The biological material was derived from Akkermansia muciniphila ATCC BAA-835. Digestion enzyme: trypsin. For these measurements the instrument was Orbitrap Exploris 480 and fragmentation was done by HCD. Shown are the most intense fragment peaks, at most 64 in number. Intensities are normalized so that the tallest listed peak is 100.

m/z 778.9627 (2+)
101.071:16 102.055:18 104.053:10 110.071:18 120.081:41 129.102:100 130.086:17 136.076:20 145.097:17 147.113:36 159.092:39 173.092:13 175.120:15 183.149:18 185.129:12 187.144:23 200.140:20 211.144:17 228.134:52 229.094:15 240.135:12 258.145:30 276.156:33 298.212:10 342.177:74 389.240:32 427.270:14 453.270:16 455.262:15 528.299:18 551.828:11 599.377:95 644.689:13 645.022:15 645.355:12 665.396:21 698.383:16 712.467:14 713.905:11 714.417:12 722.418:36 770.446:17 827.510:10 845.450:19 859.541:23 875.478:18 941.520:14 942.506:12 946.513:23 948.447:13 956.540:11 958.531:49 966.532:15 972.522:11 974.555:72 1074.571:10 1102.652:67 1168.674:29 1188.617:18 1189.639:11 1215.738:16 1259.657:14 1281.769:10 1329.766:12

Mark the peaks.
147.11 (y1 +K); 276.16 (y2 +E); 389.24 (y3 +L); 599.38 (y5 +PL); 712.47 (y6 +L); 974.56 (y8 +DF); 1102.65 (y9 +K); 551.83 (y9++); 1215.74 (y10 +L); 665.40 (y11++ +N); 722.42 (y12++ +N); 228.13 (b2 +IN); 342.18 (b3 +N); 455.26 (b4 +L); 698.38 (b6 +KD); 845.45 (b7 +F); 958.53 (b8 +L); 528.30 (b9++ +P); 1168.67 (b10 +L); 1281.77 (b11 +L); 129.10 (y1-H2O); 130.09 (y1-NH3); 258.15 (y2-H2O); 956.54 (y8-H2O); 713.91 (y12-NH3++); 200.14 (a2); 427.27 (a4); 770.45 (parent-NH3++); 183.15 (int(LP-CO)); 211.14 (int(LP)); 229.09 (int(NN)); 453.27 (int(PLLE)); 102.06 (imm. E); 120.08 (imm. F)

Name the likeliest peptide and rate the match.
INNLKDFLPLLEK
Chance of being right: 90%

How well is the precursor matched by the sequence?
The calculated m/z comes out at 778.9560, for an error of +8.6 ppm.

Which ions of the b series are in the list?
b2, b3, b4, b6, b7, b8, b9, b10 and b11.

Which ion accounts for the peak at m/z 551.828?
m/z 551.828 corresponds to y9++, i.e. the last 9 residues (KDFLPLLEK), charge 2+.